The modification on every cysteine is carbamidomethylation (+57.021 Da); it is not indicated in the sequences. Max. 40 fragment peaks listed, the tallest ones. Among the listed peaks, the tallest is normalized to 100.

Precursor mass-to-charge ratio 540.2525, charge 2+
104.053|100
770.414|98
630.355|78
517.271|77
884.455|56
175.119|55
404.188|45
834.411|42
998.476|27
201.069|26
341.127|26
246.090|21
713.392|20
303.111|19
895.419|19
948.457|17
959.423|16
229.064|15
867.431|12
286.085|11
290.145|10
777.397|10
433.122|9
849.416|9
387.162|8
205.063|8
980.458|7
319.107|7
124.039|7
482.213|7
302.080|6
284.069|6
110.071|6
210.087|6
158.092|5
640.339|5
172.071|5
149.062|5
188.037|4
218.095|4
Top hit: MNGM[Oxidation]LLNDR
Conf.: secure
Lower-ranked matches: -
PTMs: oxidation on M4 | Formula: C42H74N14O15S2 | Calculated monoisotopic mass: 1078.4900 Da | Mass error: +0.5 ppm | Share of listed intensity explained: 79% | Measured neutral mass: 1078.490 Da | Stretches of unproven order: none
Peaks accounted for:
mz,ion
175.119,y1
290.145,y2
404.188,y3
517.271,y4
630.355,y5
777.397,y6
834.411,y7
948.457,y8
246.090,b2
303.111,b3
158.092,y1-NH3
387.162,y3-NH3
713.392,y6-CH4SO
770.414,y7-CH4SO
884.455,y8-CH4SO
229.064,b2-NH3
286.085,b3-NH3
433.122,b4-NH3
218.095,a2
172.071,NG internal
205.063,GM[Oxidation] internal
319.107,NGM[Oxidation] internal
104.053,imm(M)

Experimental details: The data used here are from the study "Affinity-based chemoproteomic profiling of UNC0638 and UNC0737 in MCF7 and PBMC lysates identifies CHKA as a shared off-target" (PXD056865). Source organism: Homo sapiens. The peptides come from proteins digested with trypsin. The instrument used was Q Exactive. Note that fragments of known charge are reported as if singly charged.